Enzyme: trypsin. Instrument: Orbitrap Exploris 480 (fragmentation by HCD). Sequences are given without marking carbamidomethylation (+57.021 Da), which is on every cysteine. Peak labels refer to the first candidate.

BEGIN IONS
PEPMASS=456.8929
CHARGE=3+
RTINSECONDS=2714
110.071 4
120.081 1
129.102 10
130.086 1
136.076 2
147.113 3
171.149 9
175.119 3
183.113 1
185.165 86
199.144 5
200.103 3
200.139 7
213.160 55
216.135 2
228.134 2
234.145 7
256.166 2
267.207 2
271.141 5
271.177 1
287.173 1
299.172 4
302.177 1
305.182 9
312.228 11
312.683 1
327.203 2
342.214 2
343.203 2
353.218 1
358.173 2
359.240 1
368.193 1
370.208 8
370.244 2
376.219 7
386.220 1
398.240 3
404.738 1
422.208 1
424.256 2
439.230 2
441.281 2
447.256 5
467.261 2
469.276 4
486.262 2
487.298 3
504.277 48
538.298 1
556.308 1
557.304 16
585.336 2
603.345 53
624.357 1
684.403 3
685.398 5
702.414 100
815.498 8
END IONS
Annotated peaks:
175.119 y1 +R
359.240 y3 +AL
487.298 y4 +Q
624.357 y5 +H
312.683 y5^2
386.220 y6^2 +F
271.177 y2-NH3
342.214 y3-NH3
110.071 imm H
120.081 imm F
Possible identities:
#1 NPGEAEFHQALR (confidence 90%)
Formula: C59H89N19O19; Mass error: -1.0 ppm; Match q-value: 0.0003; Order not fixed by the main ion series: N1-E6, A10-L11
Probable co-eluting peptide: VIVVGAAASK [z=2] - y1 147.113, b2 213.160, y2 234.145, y3 305.182, b3 312.228, y4 376.219, y5 447.256, y6 504.277, y7 603.345, y8 702.414, y9 815.498